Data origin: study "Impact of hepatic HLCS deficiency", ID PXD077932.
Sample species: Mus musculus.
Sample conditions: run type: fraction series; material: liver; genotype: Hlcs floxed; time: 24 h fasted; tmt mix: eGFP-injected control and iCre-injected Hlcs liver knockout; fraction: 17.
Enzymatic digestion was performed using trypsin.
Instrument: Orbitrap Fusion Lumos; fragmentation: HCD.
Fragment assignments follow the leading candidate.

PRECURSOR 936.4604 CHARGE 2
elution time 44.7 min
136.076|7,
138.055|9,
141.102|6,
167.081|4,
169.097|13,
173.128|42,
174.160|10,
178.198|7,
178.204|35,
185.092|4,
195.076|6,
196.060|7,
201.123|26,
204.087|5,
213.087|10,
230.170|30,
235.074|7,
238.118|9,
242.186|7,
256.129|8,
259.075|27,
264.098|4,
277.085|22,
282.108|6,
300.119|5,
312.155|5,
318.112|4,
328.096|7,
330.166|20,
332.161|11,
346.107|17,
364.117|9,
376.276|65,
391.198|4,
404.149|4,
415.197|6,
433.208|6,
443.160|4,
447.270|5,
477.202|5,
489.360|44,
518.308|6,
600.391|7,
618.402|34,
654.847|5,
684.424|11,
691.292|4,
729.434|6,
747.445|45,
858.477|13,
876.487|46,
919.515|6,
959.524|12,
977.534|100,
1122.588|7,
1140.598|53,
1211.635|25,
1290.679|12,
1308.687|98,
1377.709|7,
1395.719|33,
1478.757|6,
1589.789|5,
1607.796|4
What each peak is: 376.276 y1 +K(+229.16), 489.360 y2 +L, 618.402 y3 +E, 747.445 y4 +E, 876.487 y5 +E, 977.534 y6 +T, 1140.598 y7 +Y, 1211.635 y8 +A, 1308.687 y9 +P, 654.847 y9^2, 1395.719 y10 +S, 201.123 b2 +TV, 330.166 b3 +E, 477.202 b4 +M(+15.99), 600.391 y3-H2O, 729.434 y4-H2O, 858.477 y5-H2O, 959.524 y6-H2O, 1122.588 y7-H2O, 1290.679 y9-H2O, 1377.709 y10-H2O, 1478.757 y11-CH4SO, 1607.796 y12-CH4SO, 312.155 b3-H2O, 173.128 a2, 141.102 internal PA-CO, 167.081 internal SP-H2O, 169.097 internal PA, 185.092 internal SP, 235.074 internal M(+15.99)S, 238.118 internal SPA-H2O, 256.129 internal SPA, 259.075 internal EM(+15.99)-H2O, 277.085 internal EM(+15.99), 332.161 internal PAY, 346.107 internal EM(+15.99)S-H2O, 364.117 internal EM(+15.99)S, 433.208 internal PAYT, 691.292 internal PAYTEE, 136.076 Y immonium, 230.170 whole tag
Top candidate: TVEM(+15.99)SPAYTEEELK(+229.16) (0.99)
Modified residues: oxidation on M4 and a TMT 6/10/11-plex tag on K14
Theoretical neutral mass: 1870.9073 Da
Error: -0.6 ppm
Share of listed intensity explained: 84%
Cleavages seen: 12 of 13
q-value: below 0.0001
Protein match: Nucleobindin-1 (Nucb1, Q02819)
Species: Mus musculus
Neutral mass: 1870.906 Da
Stretches of unproven order: T1-V2